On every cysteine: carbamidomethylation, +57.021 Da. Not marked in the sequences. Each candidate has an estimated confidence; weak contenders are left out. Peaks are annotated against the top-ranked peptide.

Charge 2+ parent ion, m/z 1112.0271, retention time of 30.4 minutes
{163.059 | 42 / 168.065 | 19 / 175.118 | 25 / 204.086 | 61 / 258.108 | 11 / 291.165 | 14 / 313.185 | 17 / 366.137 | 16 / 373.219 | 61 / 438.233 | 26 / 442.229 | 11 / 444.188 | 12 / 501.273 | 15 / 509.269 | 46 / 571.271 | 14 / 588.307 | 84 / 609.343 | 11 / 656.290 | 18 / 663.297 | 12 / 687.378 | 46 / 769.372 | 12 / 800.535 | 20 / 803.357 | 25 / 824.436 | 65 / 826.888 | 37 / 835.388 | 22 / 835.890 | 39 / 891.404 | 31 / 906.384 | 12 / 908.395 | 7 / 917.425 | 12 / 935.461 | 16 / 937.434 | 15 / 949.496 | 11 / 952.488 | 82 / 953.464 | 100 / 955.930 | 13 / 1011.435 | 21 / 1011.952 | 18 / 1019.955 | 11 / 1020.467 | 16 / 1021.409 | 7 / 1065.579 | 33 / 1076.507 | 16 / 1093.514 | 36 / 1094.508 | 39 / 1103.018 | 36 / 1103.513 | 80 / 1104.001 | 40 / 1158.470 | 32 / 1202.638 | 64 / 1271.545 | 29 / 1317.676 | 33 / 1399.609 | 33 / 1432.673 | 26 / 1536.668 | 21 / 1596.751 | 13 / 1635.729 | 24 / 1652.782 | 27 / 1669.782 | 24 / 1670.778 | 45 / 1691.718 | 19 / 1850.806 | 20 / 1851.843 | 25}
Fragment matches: 175.118 [y1 +R] | 373.219 [y3 +PT] | 501.273 [y4 +Q] | 588.307 [y5 +S] | 687.378 [y6 +V] | 824.436 [y7 +H] | 952.488 [y8 +Q] | 1065.579 [y9 +I] | 1202.638 [y10 +H] | 1317.676 [y11 +D] | 1432.673 [y12 +D] | 1652.782 [y14 +GY] | 826.888 [y14^2] | 891.404 [y15^2 +E] | 955.930 [y16^2 +E] | 1019.955 [y17^2 +Q] | 1076.507 [y18^2 +L] | 313.185 [b3 +ALQ] | 442.229 [b4 +E] | 571.271 [b5 +E] | 906.384 [b8 +GYD] | 1021.409 [b9 +D] | 1158.470 [b10 +H] | 1271.545 [b11 +I] | 1399.609 [b12 +Q] | 1536.668 [b13 +H] | 1635.729 [b14 +V] | 1850.806 [b16 +SQ] | 935.461 [y8-NH3] | 1011.435 [y17-NH3^2] | 1103.018 [prec-H2O^2] | 1103.513 [prec-NH3^2] | 258.108 [internal-QE]
Possible identities:
* ALQEEGYDDHIQHVSQPTR (prob. 99%)
PTMs: none
Calculated monoisotopic mass: 2222.0352 Da
Intensity explained: 56%
Cleavages seen: 16 of 18
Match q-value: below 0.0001
Precursor neutral mass: 2222.040 Da

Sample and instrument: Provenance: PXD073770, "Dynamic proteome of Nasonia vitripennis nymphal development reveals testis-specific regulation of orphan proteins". In terms of species, the sample is from Nasonia vitripennis. The sample was digested using trypsin. The instrument in this experiment was Q Exactive HF.